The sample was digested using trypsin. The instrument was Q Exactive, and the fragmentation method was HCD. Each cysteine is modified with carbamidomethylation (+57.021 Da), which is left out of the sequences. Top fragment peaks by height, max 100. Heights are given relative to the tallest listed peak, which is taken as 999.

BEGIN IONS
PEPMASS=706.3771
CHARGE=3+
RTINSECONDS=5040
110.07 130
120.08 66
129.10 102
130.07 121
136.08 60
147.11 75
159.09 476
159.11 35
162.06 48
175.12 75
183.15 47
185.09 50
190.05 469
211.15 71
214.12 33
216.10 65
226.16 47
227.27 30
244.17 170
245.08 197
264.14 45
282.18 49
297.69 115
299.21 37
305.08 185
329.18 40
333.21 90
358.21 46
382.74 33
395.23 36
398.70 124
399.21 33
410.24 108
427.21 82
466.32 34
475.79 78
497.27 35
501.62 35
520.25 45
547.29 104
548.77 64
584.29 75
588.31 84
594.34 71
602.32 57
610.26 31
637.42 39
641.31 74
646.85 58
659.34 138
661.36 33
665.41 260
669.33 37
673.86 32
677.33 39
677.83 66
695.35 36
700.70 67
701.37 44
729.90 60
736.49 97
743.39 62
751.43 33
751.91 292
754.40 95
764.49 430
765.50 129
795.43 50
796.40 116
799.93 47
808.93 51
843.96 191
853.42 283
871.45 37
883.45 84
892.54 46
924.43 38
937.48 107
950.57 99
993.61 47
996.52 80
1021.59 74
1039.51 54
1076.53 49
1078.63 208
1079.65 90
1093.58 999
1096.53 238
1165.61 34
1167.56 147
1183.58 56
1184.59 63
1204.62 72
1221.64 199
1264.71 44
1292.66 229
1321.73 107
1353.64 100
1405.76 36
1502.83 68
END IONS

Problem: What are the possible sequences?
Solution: RIPVQAVWAGWGHASE(me)NPK
Confidence: high

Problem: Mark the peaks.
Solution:
imm. W: 159.09
b(7)+: 764.49
y(8)+: 853.42
b(6)+: 665.41
y(10)+: 1096.53
b(10)+: 1078.63
y(2)+: 244.17
y(11)+: 1167.56
y(6)+: 659.34
imm. H: 110.07
y(7)++: 398.70
y(7)+: 796.40
b(5)++: 297.69
b(17)++: 937.48
b(12)+: 1321.73
y(1)-H2O+: 129.10
y(12)+: 1353.64
b(8)+: 950.57
a(7)+: 736.49
b(6)++: 333.21
y(5)+: 588.31
y(8)++: 427.21
b(8)++: 475.79
y(11)++: 584.29
b(3)-H2O++: 175.12
y(1)+: 147.11
b(9)+: 1021.59
int(IP): 211.15
precursor-NH3+++: 700.70
y(10)++: 548.77
b(13)++: 729.90
y(9)+: 1039.51
b(15)++: 808.93
y(2)-H2O+: 226.16
a(9)+: 993.61
b(15)-H2O++: 799.93
int(IP-CO): 183.15
y(3)+: 358.21
y(9)++: 520.25
b(11)+: 1264.71
y(12)++: 677.33
a(6)+: 637.42
b(16)-H2O++: 871.45
b(4)+: 466.32
b(12)++: 661.36
b(7)++: 382.74

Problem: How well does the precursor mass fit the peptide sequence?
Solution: Against the calculated m/z of 706.3728, the error is +6.1 ppm.

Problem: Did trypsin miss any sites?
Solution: The number of missed sites is 1: after R1.

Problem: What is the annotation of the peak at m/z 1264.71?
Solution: The peak at m/z 1264.71 comes from b(11)+, that is, the first 11 residues (RIPVQAVWAGW), charge 1+.

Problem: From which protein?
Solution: Acetyl-CoA carboxylase 1 (ACACA, Q13085), residues 199 to 217 (not unique: other genes encoding it, 1).